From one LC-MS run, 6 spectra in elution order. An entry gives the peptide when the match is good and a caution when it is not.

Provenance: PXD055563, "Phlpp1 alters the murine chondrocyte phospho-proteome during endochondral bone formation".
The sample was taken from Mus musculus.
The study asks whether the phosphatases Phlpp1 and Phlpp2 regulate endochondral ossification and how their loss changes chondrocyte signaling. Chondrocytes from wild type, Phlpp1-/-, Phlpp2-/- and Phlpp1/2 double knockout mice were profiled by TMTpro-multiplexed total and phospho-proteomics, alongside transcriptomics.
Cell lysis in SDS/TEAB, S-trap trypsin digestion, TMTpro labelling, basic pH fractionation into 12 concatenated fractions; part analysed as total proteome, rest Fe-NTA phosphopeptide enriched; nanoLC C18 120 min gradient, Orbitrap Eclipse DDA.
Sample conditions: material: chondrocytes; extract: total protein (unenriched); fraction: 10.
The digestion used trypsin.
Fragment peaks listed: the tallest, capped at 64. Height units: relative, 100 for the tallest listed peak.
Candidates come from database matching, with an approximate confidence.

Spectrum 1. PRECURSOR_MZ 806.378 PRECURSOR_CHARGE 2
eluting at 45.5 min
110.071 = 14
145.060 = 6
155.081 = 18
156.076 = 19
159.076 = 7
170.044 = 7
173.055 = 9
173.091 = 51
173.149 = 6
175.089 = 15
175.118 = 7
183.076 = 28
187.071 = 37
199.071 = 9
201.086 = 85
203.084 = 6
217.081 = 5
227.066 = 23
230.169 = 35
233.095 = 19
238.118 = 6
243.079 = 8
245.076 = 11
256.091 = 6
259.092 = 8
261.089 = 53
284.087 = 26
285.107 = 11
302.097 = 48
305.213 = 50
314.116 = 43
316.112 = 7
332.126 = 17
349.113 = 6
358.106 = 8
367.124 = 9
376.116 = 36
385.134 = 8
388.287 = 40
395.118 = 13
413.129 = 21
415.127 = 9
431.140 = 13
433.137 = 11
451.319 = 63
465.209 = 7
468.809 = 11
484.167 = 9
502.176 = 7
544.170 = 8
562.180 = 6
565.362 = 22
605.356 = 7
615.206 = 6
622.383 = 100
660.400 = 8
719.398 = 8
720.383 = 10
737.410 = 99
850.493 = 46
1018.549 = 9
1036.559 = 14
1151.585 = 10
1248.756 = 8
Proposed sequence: EAMEDGEIDGNK[+304.2071]
Chance of being right: 99%
Modified residues: a TMTpro tag on K12 | Cleavages seen: 9 of 11 | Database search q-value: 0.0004 | Protein's organism: Mus musculus
Fragment assignments:
y3	622.383
y4	737.410
b2	201.086
y1	451.319
ME internal	261.089
a2	173.091
cleaved tag	305.213
EDG internal	302.097
y5	850.493
b3-H2O	314.116
GE internal	187.071
MED internal	376.116
b2-H2O	183.076
EDG-H2O internal	284.087
ED-H2O internal	227.066
y2	565.362
ME-CO internal	233.095
b3	332.126
AM-CO internal	175.089
y7	1036.559
EDGE internal	431.140
ED internal	245.076
MEDG internal	433.137
y4-NH3	720.383
y8	1151.585
DG internal	173.055
y7-H2O	1018.549
y4-H2O	719.398
ME-H2O internal	243.079
MED-H2O internal	358.106
GE-CO internal	159.076
y3-NH3	605.356
AM internal	203.084
DG-CO internal	145.060
b6-H2O	615.206
ED-CO internal	217.081

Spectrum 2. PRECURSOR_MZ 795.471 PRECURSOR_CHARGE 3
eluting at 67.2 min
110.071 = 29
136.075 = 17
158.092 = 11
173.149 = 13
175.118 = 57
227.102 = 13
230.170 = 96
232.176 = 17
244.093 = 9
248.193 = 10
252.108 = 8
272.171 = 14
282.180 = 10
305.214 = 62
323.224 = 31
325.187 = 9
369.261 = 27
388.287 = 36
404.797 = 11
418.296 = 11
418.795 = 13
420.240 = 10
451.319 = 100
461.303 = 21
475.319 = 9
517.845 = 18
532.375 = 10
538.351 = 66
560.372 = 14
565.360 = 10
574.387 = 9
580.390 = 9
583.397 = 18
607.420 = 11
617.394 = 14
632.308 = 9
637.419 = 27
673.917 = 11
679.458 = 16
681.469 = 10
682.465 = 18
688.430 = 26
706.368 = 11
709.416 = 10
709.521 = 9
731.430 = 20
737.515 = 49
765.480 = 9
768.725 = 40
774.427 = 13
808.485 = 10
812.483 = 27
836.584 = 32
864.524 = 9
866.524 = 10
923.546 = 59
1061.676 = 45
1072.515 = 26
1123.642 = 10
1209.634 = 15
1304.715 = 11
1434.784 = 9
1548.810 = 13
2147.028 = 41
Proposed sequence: [+304.2071]-K[+304.2071]VPEIGNN[+0.9840]GTQVSK[+304.2071]
Chance of being right: 98%
Modified residues: a TMTpro tag on the N-terminus, a TMTpro tag on K1, deamidation on N8 and a TMTpro tag on K14 | Cleavages seen: 10 of 13 | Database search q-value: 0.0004 | Protein's organism: Mus musculus
Fragment assignments:
y1	451.319
y2	538.351
cleaved tag	305.214
y6	923.546
b1	737.515
b2	836.584
y3	637.419
b1++	369.261
b8++	731.430
y9	1209.634
y12	1548.810
b2++	418.795
y10-H2O	1304.715
b7++	673.917
y5	866.524
a1	709.521
y4	765.480

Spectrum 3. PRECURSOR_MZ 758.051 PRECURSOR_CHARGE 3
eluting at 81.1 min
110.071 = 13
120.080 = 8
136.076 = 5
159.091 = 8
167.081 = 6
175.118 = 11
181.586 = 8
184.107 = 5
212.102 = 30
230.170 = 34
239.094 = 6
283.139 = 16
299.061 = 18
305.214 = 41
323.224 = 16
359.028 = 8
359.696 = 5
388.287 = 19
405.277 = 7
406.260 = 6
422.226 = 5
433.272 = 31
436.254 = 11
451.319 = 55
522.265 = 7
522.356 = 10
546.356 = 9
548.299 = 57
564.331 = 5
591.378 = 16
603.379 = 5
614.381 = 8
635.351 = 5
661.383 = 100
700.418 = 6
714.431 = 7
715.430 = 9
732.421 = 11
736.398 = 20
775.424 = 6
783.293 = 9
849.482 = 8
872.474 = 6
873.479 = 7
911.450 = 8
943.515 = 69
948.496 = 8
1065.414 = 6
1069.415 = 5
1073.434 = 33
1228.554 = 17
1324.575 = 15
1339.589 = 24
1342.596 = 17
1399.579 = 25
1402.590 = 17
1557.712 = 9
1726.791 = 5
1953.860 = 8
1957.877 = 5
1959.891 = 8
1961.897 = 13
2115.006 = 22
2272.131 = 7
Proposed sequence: [+304.2071]-QIGGDGMQDITDTYK[+304.2071] and a sodium ion in place of a proton (+21.982 Da), position not fixed by the fragments
Chance of being right: 90%
Protein's organism: Mus musculus
Fragment assignments:
y1	451.319
cleaved tag	305.214
b1	433.272
b2	546.356
y3	715.430
b12	1557.712
y2	614.381
precursor	2272.131
a1	405.277
b5	775.424
b3	603.379
y13	1726.791
imm. Y	136.076

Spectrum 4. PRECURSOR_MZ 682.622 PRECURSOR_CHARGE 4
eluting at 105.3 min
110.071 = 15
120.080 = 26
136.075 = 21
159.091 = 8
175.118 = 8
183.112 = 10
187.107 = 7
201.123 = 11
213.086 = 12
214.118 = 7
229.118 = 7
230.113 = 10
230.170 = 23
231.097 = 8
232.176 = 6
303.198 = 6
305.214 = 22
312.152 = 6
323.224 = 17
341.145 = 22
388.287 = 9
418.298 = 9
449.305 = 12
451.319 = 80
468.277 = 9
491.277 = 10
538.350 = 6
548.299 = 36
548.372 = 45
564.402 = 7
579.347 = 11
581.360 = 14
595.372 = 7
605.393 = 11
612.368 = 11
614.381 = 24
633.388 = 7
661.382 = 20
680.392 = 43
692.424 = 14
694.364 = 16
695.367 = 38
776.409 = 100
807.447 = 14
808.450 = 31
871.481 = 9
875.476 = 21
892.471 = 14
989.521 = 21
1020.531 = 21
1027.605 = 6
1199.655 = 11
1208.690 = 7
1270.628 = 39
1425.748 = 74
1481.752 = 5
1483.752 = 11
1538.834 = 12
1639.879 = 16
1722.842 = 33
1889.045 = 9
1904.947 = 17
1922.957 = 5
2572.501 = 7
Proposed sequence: [+304.2071]-GEGLDVNVTLPEGDISISGPK[+304.2071], carrying a sodium ion in place of a proton (+21.982 Da) at an undetermined site
Chance of being right: 90%
Protein's organism: Mus musculus
Fragment assignments:
b5	776.409
y1	451.319
y11	1425.748
y2	548.372
b3	548.299
b14	1722.842
cleaved tag	305.214
b7	989.521
b6	875.476
b4	661.382
b16-H2O	1904.947
y13	1639.879
y4	692.424
y12	1538.834
y3	605.393
y9	1199.655
VT internal	201.123
b2	491.277
VT-H2O internal	183.112
a4	633.388
VN internal	214.118
LD internal	229.118
y3++	303.198
b16	1922.957

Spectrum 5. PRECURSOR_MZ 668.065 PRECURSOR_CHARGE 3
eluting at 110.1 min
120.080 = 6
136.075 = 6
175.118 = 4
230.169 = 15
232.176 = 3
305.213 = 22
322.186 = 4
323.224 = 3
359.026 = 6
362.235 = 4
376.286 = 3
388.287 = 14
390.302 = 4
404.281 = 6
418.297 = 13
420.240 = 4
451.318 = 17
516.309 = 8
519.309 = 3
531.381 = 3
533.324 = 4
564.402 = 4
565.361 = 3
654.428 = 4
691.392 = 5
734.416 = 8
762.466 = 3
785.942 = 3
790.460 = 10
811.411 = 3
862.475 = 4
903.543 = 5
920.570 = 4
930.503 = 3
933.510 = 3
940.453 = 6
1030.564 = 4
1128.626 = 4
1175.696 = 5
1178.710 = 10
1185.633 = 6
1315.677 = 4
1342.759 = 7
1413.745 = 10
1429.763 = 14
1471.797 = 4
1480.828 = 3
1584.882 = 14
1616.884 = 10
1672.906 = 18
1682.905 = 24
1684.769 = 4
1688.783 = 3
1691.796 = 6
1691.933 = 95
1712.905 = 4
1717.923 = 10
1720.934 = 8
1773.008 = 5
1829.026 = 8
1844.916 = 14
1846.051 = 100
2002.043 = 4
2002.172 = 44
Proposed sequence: unassigned

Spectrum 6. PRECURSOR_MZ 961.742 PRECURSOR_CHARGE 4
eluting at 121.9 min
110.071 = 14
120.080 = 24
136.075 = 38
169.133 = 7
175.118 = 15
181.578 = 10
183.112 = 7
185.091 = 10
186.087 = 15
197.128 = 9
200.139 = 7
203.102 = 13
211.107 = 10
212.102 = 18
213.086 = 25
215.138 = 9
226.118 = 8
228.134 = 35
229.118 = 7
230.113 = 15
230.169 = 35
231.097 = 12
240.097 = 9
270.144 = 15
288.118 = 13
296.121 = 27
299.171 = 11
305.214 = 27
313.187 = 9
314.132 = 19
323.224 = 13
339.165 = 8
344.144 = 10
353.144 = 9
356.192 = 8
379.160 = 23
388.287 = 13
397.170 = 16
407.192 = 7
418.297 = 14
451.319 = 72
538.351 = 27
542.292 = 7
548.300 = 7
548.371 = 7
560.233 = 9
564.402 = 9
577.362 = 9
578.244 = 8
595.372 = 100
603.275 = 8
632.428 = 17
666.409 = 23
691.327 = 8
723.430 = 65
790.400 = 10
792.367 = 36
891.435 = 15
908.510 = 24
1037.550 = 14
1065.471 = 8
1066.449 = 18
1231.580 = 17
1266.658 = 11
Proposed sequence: TEGFSVTLDDLAPDTTYLVQVQALTQEGQGAGSK[+304.2071]
Chance of being right: 90%
Modified residues: a TMTpro tag on K34 | Cleavages seen: 11 of 33 | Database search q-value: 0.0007 | Protein's organism: Mus musculus
Fragment assignments:
y3	595.372
y1	451.319
y5	723.430
imm. Y	136.075
VQ internal	228.134
cleaved tag	305.214
PDT-H2O internal	296.121
y2	538.351
b2-H2O	213.086
imm. F	120.080
y7	908.510
y4	666.409
PDT internal	314.132
TQ-H2O internal	212.102
b12-H2O	1231.580
GQ internal	186.087
TQ internal	230.113
y8	1037.550
b3	288.118
a2	203.102
b2	231.097
VQA internal	299.171
y10	1266.658
LDD internal	344.144
y3-H2O	577.362
TL internal	215.138
QAL internal	313.187
TL-H2O internal	197.128
PDTTYL internal	691.327
QVQ internal	356.192
b6-H2O	603.275
PDTTY internal	578.244
b10	1065.471
VQ-CO internal	200.139
LD internal	229.118